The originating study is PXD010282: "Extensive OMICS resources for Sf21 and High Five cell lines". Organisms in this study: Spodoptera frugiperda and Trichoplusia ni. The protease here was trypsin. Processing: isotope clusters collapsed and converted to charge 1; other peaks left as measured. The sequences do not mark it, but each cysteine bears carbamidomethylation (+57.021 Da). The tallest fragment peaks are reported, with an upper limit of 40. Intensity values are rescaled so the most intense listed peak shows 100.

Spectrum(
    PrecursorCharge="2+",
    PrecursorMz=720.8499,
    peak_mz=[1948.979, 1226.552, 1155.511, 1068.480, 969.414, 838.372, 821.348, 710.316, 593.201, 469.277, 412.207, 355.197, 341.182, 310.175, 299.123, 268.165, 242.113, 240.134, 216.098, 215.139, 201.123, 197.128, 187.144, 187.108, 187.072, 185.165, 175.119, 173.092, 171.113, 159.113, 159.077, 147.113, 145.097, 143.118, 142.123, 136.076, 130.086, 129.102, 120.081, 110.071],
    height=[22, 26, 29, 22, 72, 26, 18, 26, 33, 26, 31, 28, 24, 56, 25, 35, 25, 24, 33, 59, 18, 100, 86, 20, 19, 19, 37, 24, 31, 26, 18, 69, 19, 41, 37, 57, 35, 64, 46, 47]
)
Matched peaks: 129.102 (y1-H2O) | 130.086 (y1-NH3) | 145.097 (TA-CO internal) | 147.113 (y1) | 159.077 (AS internal) | 159.113 (SV-CO internal) | 173.092 (TA internal) | 187.108 (SV internal) | 187.144 (a2) | 197.128 (b2-H2O) | 215.139 (b2) | 268.165 (b3-H2O) | 355.197 (b4-H2O) | 593.201 (QW[+15.9949]DM[+15.9949] internal) | 710.316 (y5) | 821.348 (y6-NH3) | 838.372 (y6) | 969.414 (y7) | 1068.480 (y8) | 1155.511 (y9) | 1226.552 (y10)
First choice: ITASVMQW[+15.9949]DM[+15.9949]VK - 0.98
Modified residues: oxidation on W8 and oxidation on M10
Calculated mass: 1439.6789 Da
Neutral mass: 1439.685 Da